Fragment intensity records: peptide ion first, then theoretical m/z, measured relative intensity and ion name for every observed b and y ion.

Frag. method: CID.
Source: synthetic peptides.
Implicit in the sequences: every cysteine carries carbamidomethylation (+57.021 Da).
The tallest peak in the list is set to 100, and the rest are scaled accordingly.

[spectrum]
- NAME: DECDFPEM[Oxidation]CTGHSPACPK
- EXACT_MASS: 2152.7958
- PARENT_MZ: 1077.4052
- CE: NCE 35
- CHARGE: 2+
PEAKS
1910.645 | 12 b16
1750.614 | 6 b15
1749.703 | 2 y15
1679.577 | 1 b14
1634.676 | 4 y14
1582.524 | 24 b13
1495.492 | 20 b12
1487.608 | 72 y13
1390.555 | 4 y12
1358.433 | 1 b11
1301.412 | 2 b10
1261.512 | 15 y11
1200.364 | 3 b9
1114.477 | 24 y10
1040.334 | 2 b8
1019.892 | 60 y17^2
955.370 | 25 y16^2
954.446 | 13 y9
893.298 | 5 b7
875.355 | 14 y15^2
853.398 | 24 y8
817.842 | 100 y14^2
796.377 | 8 y7
764.256 | 2 b6
744.307 | 51 y13^2
695.781 | 3 y12^2
667.203 | 13 b5
659.318 | 36 y6
631.260 | 3 y11^2
572.286 | 55 y5
557.742 | 2 y10^2
520.134 | 8 b4
475.233 | 4 y4
405.107 | 2 b3
404.196 | 7 y3

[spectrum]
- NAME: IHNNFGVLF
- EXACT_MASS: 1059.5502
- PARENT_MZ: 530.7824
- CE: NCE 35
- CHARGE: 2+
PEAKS
895.478 | 42 b8
810.414 | 1 y7
782.394 | 100 b7
683.326 | 3 b6
626.305 | 7 b5
582.329 | 3 y5
479.236 | 3 b4
448.243 | 60 b8^2
435.260 | 8 y4
391.701 | 17 b7^2
378.239 | 2 y3
365.193 | 2 b3
279.170 | 46 y2
251.150 | 3 b2
166.086 | 14 y1

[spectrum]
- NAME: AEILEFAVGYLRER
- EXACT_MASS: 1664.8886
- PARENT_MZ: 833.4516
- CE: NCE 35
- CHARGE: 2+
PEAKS
1491.784 | 18 b13
1362.742 | 5 b12
1352.732 | 2 y11
1239.648 | 4 y10
1110.605 | 8 y9
1093.556 | 28 b10
963.537 | 9 y8
930.493 | 2 b9
892.500 | 8 y7
873.472 | 2 b8
797.933 | 2 y13^2
793.432 | 18 y6
774.403 | 5 b7
746.396 | 2 b13^2
736.410 | 6 y5
733.412 | 100 y12^2
703.366 | 4 b6
676.870 | 9 y11^2
620.328 | 5 y10^2
573.347 | 3 y4
556.298 | 52 b5
482.272 | 2 y8^2
460.263 | 1 y3
446.754 | 2 y7^2
427.255 | 3 b4
314.171 | 9 b3
304.162 | 3 y2

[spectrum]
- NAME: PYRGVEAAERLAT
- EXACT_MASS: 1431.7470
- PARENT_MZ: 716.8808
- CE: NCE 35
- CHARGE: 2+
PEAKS
1129.575 | 7 b10
1016.537 | 100 y10
973.474 | 89 b9
959.516 | 12 y9
860.447 | 29 y8
844.431 | 15 b8
773.394 | 10 b7
731.405 | 60 y7
702.357 | 42 b6
668.354 | 15 y12^2
660.367 | 14 y6
657.352 | 7 b12^2
621.833 | 5 b11^2
589.330 | 9 y5
586.823 | 29 y11^2
573.314 | 8 b5
565.291 | 6 b10^2
487.241 | 16 b9^2
474.246 | 3 b4
460.288 | 64 y4
422.719 | 4 b8^2
417.224 | 21 b3
387.201 | 2 b7^2
351.682 | 2 b6^2
330.687 | 2 y6^2
304.187 | 1 y3
261.123 | 4 b2

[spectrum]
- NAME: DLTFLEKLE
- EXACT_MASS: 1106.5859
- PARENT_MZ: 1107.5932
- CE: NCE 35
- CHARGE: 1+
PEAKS
992.566 | 14 y8
960.540 | 100 b8
879.482 | 4 y7
847.456 | 10 b7
778.435 | 3 y6
719.361 | 18 b6
631.366 | 4 y5
590.318 | 9 b5
518.282 | 5 y4
477.234 | 2 b4
389.239 | 4 y3

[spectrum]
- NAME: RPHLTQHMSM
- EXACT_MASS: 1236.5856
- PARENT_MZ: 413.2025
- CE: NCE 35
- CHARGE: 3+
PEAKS
847.380 | 1 y7
734.296 | 7 y6
733.410 | 3 b6
633.248 | 2 y5
544.775 | 21 b9^2
541.250 | 2 y9^2
505.190 | 5 y4
504.304 | 2 b4
501.259 | 15 b8^2
492.723 | 100 y8^2
435.738 | 38 b7^2
424.194 | 2 y7^2
391.220 | 29 b3
368.131 | 7 y3
367.209 | 2 b6^2
303.180 | 3 b5^2
254.161 | 70 b2
253.099 | 3 y4^2
252.656 | 3 b4^2
237.090 | 17 y2
196.114 | 1 b3^2
150.058 | 6 y1

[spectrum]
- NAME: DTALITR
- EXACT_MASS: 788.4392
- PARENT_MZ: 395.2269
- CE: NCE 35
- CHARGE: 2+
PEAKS
615.335 | 4 b6
573.372 | 79 y5
514.287 | 20 b5
502.335 | 52 y4
401.203 | 15 b4
389.251 | 100 y3
337.713 | 4 y6^2
288.119 | 32 b3
287.190 | 4 y5^2
276.167 | 28 y2
251.671 | 3 y4^2
217.082 | 36 b2
175.119 | 10 y1

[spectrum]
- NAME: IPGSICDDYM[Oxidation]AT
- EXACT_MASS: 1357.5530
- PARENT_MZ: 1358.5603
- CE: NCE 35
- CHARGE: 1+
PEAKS
1245.476 | 63 y11
1239.502 | 100 b11
1168.465 | 45 b10
1148.423 | 20 y10
1091.402 | 3 y9
1021.430 | 43 b9
1004.370 | 6 y8
891.286 | 15 y7
858.366 | 69 b8
743.339 | 34 b7
731.255 | 1 y6
628.312 | 5 b6
468.282 | 2 b5

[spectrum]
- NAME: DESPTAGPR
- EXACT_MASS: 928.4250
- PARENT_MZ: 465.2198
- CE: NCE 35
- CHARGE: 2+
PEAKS
755.321 | 3 b8
685.363 | 100 y7
658.268 | 3 b7
601.246 | 12 b6
598.331 | 86 y6
530.209 | 5 b5
501.278 | 6 y5
429.162 | 5 b4
407.706 | 2 y8^2
400.230 | 7 y4
343.185 | 30 y7^2
332.109 | 56 b3
329.193 | 22 y3
299.669 | 13 y6^2
272.172 | 5 y2
245.077 | 69 b2
200.619 | 6 y4^2
175.119 | 5 y1

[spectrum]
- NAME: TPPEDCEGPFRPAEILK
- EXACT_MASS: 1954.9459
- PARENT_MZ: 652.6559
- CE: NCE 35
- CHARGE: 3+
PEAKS
905.427 | 2 b16^2
879.430 | 100 y15^2
848.885 | 2 b15^2
830.904 | 7 y14^2
829.303 | 1 b7
792.343 | 1 b14^2
766.382 | 5 y13^2
708.869 | 6 y12^2
643.777 | 3 b11^2
564.332 | 7 y10^2
540.230 | 1 b5
199.108 | 1 b2

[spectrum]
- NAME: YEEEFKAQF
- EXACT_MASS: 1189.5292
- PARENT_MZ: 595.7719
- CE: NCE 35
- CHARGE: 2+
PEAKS
1027.473 | 7 y8
1025.457 | 47 b8
898.430 | 100 y7
897.399 | 18 b7
826.362 | 8 b6
769.388 | 35 y6
698.267 | 19 b5
640.345 | 26 y5
551.198 | 33 b4
514.240 | 36 y8^2
513.232 | 80 b8^2
493.277 | 21 y4
449.203 | 4 b7^2
422.156 | 11 b3
413.685 | 4 b6^2
365.182 | 6 y3
294.145 | 8 y2
293.113 | 47 b2
247.142 | 2 y4^2

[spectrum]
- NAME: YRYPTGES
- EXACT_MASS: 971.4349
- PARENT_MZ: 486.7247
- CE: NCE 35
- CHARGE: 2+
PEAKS
867.400 | 18 b7
738.357 | 5 b6
681.336 | 11 b5
653.278 | 10 y6
580.288 | 1 b4
434.203 | 100 b7^2
405.193 | 4 y7^2
393.162 | 1 y4
369.682 | 2 b6^2
320.172 | 12 b2
292.114 | 2 y3
235.092 | 2 y2